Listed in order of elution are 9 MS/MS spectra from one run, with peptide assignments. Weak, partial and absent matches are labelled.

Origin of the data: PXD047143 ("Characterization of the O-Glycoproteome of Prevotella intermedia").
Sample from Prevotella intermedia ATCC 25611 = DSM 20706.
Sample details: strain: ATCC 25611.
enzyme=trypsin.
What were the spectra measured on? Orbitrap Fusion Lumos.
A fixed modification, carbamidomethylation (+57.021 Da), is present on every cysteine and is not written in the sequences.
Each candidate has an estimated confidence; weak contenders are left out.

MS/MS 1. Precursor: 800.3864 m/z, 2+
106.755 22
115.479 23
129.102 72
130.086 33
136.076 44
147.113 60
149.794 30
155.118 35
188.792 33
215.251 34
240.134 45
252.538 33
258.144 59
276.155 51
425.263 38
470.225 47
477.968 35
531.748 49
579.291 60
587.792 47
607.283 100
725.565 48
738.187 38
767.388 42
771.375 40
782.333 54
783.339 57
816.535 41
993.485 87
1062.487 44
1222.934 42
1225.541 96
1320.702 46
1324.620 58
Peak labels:
m/z 147.113: y1 +K
m/z 276.155: y2 +E
m/z 767.388: y7
m/z 993.485: y9 +PE
m/z 470.225: b4
m/z 607.283: b5 +H
m/z 1062.487: b10
m/z 531.748: b10^2
m/z 1225.541: b11 +Y
m/z 1324.620: b12 +V
m/z 129.102: y1-H2O
m/z 130.086: y1-NH3
m/z 258.144: y2-H2O
m/z 579.291: a5
m/z 136.076: imm. Y
Sequences that fit:
1. (+26)-AKEDHPEASAYVEK (fairly high, 90%)

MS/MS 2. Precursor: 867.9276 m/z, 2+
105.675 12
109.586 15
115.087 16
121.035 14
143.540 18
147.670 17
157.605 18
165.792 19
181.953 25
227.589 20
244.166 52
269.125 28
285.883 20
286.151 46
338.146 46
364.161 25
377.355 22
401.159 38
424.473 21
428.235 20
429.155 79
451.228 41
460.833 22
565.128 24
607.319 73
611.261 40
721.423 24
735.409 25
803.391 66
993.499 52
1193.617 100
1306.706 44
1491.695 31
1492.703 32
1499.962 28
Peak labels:
m/z 244.166: y2 +PK
m/z 607.319: y5 +PEH
m/z 735.409: y6 +K
m/z 993.499: y8 +EE
m/z 1193.617: y10 +SI
m/z 1306.706: y11 +L
m/z 269.125: b3 +(+26)-AGN
m/z 429.155: b4 +C
m/z 1491.695: b13
m/z 611.261: b6-H2O
m/z 401.159: a4
m/z 364.161: int(PEH)
m/z 1492.703: b13 13C
Sequences that fit:
1. (+26)-AGNCLSIEEKPEHPK (medium, 80%)

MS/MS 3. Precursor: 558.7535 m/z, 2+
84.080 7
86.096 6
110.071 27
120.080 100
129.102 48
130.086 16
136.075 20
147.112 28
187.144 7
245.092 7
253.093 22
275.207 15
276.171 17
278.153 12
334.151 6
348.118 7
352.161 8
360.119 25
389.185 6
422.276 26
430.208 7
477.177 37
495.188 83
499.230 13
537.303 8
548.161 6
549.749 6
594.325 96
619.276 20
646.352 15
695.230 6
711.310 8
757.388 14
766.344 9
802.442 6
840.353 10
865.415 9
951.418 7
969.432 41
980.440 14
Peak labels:
m/z 147.112: y1 +K
m/z 275.207: y2 +K
m/z 422.276: y3 +F
m/z 537.303: y4 +D
m/z 594.325: y5 +G
m/z 757.388: y6 +Y
m/z 969.432: y8 +D(-h2o)D
m/z 245.092: b2 +FD(-h2o)
m/z 360.119: b3 +D
m/z 695.230: b6 +YGD
m/z 129.102: y1-H2O
m/z 130.086: y1-NH3
m/z 951.418: y8-H2O
m/z 549.749: p-H2O^2
m/z 276.171: int(FK)
m/z 84.080: imm. K-NH3
m/z 120.080: imm. F
m/z 136.075: imm. Y
Sequences that fit:
1. FD(-h2o)DYGDFKK (medium, 80%)
2. FDD(-h2o)YGDFKK (very low, 5%)

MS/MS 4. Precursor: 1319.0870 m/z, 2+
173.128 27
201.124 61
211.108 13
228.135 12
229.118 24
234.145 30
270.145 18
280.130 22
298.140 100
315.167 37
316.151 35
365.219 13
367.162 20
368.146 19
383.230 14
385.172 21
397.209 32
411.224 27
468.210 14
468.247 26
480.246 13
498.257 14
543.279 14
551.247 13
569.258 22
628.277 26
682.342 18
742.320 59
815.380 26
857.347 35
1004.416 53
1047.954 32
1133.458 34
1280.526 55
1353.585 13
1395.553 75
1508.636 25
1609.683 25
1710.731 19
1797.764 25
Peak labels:
m/z 234.145: y2 +SK
m/z 397.209: y3 +Y
m/z 468.247: y4 +A
m/z 628.277: y5 +C
m/z 742.320: y6 +N
m/z 857.347: y7 +D
m/z 1004.416: y8 +F
m/z 1133.458: y9 +E
m/z 1280.526: y10 +F
m/z 1395.553: y11 +D
m/z 1508.636: y12 +I
m/z 1609.683: y13 +T
m/z 1710.731: y14 +T
m/z 1797.764: y15 +S
m/z 1047.954: y18^2 +PGE(me)
m/z 229.118: b2 +EV
m/z 316.151: b3 +S
m/z 543.279: b5 +LN
m/z 211.108: b2-H2O
m/z 298.140: b3-H2O
m/z 411.224: b4-H2O
m/z 201.124: a2
m/z 228.135: int(LN)
m/z 315.167: int(SLN)
m/z 385.172: int(PGE(me)S)
Sequences that fit:
1. EVSLNPGE(me)STTIDFEFDNCAYSK (fairly high, 85%)

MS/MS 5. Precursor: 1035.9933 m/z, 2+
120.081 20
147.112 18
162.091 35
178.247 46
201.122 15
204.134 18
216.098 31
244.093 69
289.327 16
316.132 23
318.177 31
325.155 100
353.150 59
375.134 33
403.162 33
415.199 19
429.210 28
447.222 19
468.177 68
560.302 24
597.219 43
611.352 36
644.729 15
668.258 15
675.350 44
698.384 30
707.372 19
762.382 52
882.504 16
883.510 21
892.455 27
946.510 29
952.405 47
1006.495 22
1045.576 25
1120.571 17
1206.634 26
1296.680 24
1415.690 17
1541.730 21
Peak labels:
m/z 147.112: y1 +K
m/z 204.134: y2 +G
m/z 318.177: y3 +N
m/z 447.222: y4 +E
m/z 560.302: y5 +I
m/z 707.372: y6 +F
m/z 892.455: y8 +GQ
m/z 1006.495: y9 +N
m/z 353.150: b2 +(+26)-YY
m/z 468.177: b3 +D
m/z 597.219: b4 +E
m/z 668.258: b5 +A
m/z 952.405: b8 +GNL
m/z 429.210: y4-H2O
m/z 162.091: a1
m/z 325.155: a2
m/z 216.098: int(EN-CO)
m/z 244.093: int(EN)
m/z 120.081: imm. F
Sequences that fit:
1. (+26)-YYDEAGNLINGQFIENGK (fairly high, 90%)

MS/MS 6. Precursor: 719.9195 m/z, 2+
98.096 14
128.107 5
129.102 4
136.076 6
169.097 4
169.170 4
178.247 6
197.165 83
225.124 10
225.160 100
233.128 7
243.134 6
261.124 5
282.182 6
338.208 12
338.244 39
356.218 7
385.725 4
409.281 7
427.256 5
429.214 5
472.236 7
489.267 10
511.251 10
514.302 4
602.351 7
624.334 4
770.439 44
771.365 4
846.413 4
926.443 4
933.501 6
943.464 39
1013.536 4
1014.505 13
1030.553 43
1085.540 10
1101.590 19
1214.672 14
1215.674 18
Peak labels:
m/z 489.267: y4
m/z 602.351: y5 +I
m/z 770.439: y7 +PA
m/z 385.725: y7^2
m/z 933.501: y8 +Y
m/z 1030.553: y9 +P
m/z 1101.590: y10 +A
m/z 1214.672: y11 +I
m/z 225.160: b2 +(+26)-VV
m/z 338.244: b3 +I
m/z 409.281: b4 +A
m/z 129.102: y1-H2O
m/z 472.236: y4-NH3
m/z 1013.536: y9-NH3
m/z 98.096: a1
m/z 197.165: a2
m/z 169.097: int(AP)
m/z 233.128: int(PY-CO)
m/z 261.124: int(PY)
m/z 282.182: int(IAP)
m/z 429.214: int(APYP)
m/z 511.251: int(PAIND)
m/z 624.334: int(PAINDL)
m/z 136.076: imm. Y
m/z 1215.674: y11 13C
Sequences that fit:
1. (+26)-VVIAPYPAINDLK (fairly high, 85%)

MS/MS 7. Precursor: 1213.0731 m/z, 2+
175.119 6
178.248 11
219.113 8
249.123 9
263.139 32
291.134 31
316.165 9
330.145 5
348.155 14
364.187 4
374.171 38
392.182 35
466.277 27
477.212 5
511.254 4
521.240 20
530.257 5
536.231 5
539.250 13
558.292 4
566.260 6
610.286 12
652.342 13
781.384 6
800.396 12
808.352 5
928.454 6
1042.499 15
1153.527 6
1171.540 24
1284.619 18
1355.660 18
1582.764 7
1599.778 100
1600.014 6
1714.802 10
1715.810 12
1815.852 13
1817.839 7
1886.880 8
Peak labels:
m/z 175.119: y1 +R
m/z 466.277: y3 +KY
m/z 652.342: y5 +AD
m/z 781.384: y6 +E
m/z 928.454: y7 +F
m/z 1042.499: y8 +N
m/z 1171.540: y9 +E
m/z 1284.619: y10 +I
m/z 1355.660: y11 +A
m/z 1599.778: y13 +PF
m/z 800.396: y13^2
m/z 1714.802: y14 +D
m/z 1815.852: y15 +T
m/z 1886.880: y16 +A
m/z 291.134: b2 +(+26)-TY
m/z 392.182: b3 +T
m/z 539.250: b4 +F
m/z 610.286: b5 +A
m/z 1153.527: y9-H2O
m/z 1582.764: y13-NH3
m/z 374.171: b3-H2O
m/z 521.240: b4-H2O
m/z 808.352: b7-H2O
m/z 263.139: a2
m/z 364.187: a3
m/z 511.254: a4
m/z 219.113: int(FA)
m/z 249.123: int(TF)
m/z 316.165: int(PFA)
m/z 330.145: int(FEA-H2O)
m/z 348.155: int(FEA)
m/z 558.292: int(PFAIE)
m/z 1715.810: y14 13C
Sequences that fit:
1. (+26)-TYTFATDPFAIENFEADKYR (fairly high, 90%)

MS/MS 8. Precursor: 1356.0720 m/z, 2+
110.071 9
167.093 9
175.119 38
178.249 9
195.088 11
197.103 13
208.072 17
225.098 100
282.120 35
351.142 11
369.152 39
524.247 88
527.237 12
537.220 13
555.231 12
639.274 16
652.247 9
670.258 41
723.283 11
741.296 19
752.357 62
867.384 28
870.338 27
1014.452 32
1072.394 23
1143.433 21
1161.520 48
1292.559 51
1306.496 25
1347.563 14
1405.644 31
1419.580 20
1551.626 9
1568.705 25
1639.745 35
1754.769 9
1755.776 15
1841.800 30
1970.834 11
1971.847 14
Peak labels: nothing assigned
Sequences that fit: not identified

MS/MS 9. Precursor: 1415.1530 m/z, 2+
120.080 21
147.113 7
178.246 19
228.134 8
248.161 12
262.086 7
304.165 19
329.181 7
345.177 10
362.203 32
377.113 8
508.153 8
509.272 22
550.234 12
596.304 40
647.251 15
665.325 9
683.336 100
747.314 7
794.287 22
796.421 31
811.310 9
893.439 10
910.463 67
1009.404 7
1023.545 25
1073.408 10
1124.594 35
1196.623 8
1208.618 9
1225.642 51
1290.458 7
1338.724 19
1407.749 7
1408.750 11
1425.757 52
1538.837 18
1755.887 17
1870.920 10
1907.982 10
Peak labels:
m/z 147.113: y1 +K
m/z 248.161: y2 +T
m/z 362.203: y3 +N
m/z 509.272: y4 +F
m/z 596.304: y5 +S
m/z 683.336: y6 +S
m/z 796.421: y7 +I
m/z 910.463: y8 +N
m/z 1023.545: y9 +L
m/z 1124.594: y10 +T
m/z 1225.642: y11 +T
m/z 1338.724: y12 +L
m/z 1425.757: y13 +S
m/z 1538.837: y14 +I
m/z 1755.887: y16 +GC
m/z 1870.920: y17 +D
m/z 304.165: b3 +VGF
m/z 550.234: b5 +MD
m/z 811.310: b7 +NM(ox)
m/z 1073.408: b9 +FD
m/z 1290.458: b11 +GC
m/z 345.177: y3-NH3
m/z 665.325: y6-H2O
m/z 893.439: y8-NH3
m/z 1208.618: y11-NH3
m/z 1407.749: y13-H2O
m/z 647.251: b6-NH3
m/z 747.314: b7-CH4SO
m/z 794.287: b7-NH3
m/z 1009.404: b9-CH4SO
m/z 228.134: int(LN)
m/z 262.086: int(NM(ox))
m/z 329.181: int(TLN)
m/z 377.113: int(DNM(ox))
m/z 508.153: int(MDNM(ox))
m/z 120.080: imm. F
m/z 1408.750: y13-H2O 13C
Sequences that fit:
1. VGFMDNM(ox)FDGCISLTTLNISSFNTK selected as M+1 (high, 98%)